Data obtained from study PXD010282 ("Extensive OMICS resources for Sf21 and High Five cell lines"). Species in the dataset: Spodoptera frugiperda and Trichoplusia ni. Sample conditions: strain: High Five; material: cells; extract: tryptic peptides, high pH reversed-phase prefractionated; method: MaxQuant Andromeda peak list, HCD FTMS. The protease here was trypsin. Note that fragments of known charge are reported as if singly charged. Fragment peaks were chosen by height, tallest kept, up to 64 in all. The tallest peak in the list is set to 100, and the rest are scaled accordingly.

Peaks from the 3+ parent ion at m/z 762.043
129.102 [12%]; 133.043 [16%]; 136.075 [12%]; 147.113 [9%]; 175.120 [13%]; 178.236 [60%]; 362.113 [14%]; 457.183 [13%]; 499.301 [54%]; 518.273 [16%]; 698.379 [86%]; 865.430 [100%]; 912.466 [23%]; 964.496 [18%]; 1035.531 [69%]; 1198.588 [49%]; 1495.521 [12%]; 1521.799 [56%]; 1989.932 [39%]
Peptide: SGC[Carbamidomethyl]GVGVVEGALYAVGGHDGPAVR (probable)
Theoretical neutral mass: 2283.1066 Da
Explained intensity: 57%
Backbone bonds with an ion: 8 of 23
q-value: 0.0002
Protein's organism: Trichoplusia ni
Neutral mass: 2283.107 Da
Order taken from the database: S1-G4, G6-L12, G16-D19, G20-V23
Interpreted peaks:
129.102 [12%] [?]; 133.043 [16%] [Imm-C(cam)]; 136.075 [12%] [Imm-Y]; 147.113 [9%] [?]; 175.120 [13%] [y1]; 178.236 [60%] [?]; 362.113 [14%] [b4]; 457.183 [13%] [?]; 499.301 [54%] [y5]; 518.273 [16%] [y11(2+)]; 698.379 [86%] [?]; 865.430 [100%] [y9]; 912.466 [23%] [y19(2+)]; 964.496 [18%] [y10]; 1035.531 [69%] [y11]; 1198.588 [49%] [y12]; 1495.521 [12%] [?]; 1521.799 [56%] [?]; 1989.932 [39%] [?]